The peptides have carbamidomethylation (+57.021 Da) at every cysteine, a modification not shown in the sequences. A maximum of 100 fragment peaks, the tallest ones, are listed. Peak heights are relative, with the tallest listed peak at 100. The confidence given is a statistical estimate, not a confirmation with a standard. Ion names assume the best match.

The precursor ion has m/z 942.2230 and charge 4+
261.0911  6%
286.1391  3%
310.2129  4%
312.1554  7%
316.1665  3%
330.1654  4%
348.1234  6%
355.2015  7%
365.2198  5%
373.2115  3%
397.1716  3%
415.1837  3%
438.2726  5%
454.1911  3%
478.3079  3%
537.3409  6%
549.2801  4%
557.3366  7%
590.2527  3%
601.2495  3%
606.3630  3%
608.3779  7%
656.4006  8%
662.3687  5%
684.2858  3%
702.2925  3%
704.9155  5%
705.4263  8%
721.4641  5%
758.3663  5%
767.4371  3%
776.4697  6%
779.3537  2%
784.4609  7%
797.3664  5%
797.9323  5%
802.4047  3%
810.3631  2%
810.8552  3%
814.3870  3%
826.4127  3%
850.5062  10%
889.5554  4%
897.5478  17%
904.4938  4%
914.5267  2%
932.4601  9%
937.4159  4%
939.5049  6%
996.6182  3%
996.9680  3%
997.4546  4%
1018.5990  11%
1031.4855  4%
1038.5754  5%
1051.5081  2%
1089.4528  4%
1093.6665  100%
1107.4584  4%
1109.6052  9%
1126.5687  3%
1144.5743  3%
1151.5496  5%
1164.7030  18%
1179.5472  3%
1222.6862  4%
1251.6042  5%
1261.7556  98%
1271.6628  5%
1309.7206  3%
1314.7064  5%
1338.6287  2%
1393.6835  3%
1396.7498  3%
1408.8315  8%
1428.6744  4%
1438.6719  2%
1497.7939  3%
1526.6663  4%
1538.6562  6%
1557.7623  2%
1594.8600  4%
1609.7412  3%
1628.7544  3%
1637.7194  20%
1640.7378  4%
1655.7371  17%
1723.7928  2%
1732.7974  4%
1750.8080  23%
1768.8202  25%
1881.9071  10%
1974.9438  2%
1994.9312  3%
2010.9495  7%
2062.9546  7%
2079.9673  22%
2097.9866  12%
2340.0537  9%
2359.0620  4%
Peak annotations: 373.2115 [y3]; 557.3366 [y5]; 656.4006 [y6]; 784.4609 [y7]; 897.5478 [y8]; 996.6182 [y9]; 1093.6665 [y10]; 1164.7030 [y11]; 1261.7556 [y12]; 1408.8315 [y13]; 704.9155 [y13^2]; 1107.4584 [b10]; 1655.7371 [b15]; 1768.8202 [b16]; 1881.9071 [b17]; 2010.9495 [b18]; 2097.9866 [b19]; 1179.5472 [b21^2]; 355.2015 [y3-H2O]; 767.4371 [y7-NH3]; 415.1837 [b4-NH3]; 601.2495 [b6-NH3]; 702.2925 [b7-NH3]; 1089.4528 [b10-H2O]; 1538.6562 [b14-H2O]; 1637.7194 [b15-H2O]; 1750.8080 [b16-H2O]; 932.4601 [b17-H2O^2]; 996.9680 [b18-H2O^2]; 997.4546 [b18-NH3^2]; 2079.9673 [b19-H2O]; 2340.0537 [b21-H2O]; 261.0911 [internal ME]; 310.2129 [internal PVI]; 312.1554 [internal LES-H2O]; 316.1665 [internal FPA]; 330.1654 [internal LES]; 348.1234 [internal ESM]; 365.2198 [internal PAPV]; 438.2726 [internal PVIQ]; 478.3079 [internal PAPVI]; 537.3409 [internal PVIQV]; 549.2801 [internal PSHQV]; 606.3630 [internal PAPVIQ]; 608.3779 [internal PVIQVA]; 662.3687 [internal PSHQVI]
Best hit: QTTTGETLCDPSHQVILESMEFPAPVIQVAIEPK - high, 90%
PTMs: only the fixed ones
Elemental formula: C165H265N41O55S2
Calculated mass: 3764.8641 Da
Backbone bonds with an ion: 16 of 33
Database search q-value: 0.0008
Source protein: Elongation factor G (fusA1, A0ABY3Z3I9)
Position in protein: 395-428
Organism: Streptomyces rimosus
Neutral mass: 3764.863 Da
Order not fixed by the main ion series: Q1-D10, P11-V15, M20-E21, A30-I31, E32-K34

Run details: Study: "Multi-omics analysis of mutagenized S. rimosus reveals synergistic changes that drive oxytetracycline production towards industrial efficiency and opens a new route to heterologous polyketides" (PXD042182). Species: Streptomyces rimosus subsp. rimosus. Sample conditions: material: cells. The digestion used trypsin. The measurements were made on Q Exactive HF. Where isotope peaks gave a fragment's charge, it was converted to its singly charged m/z.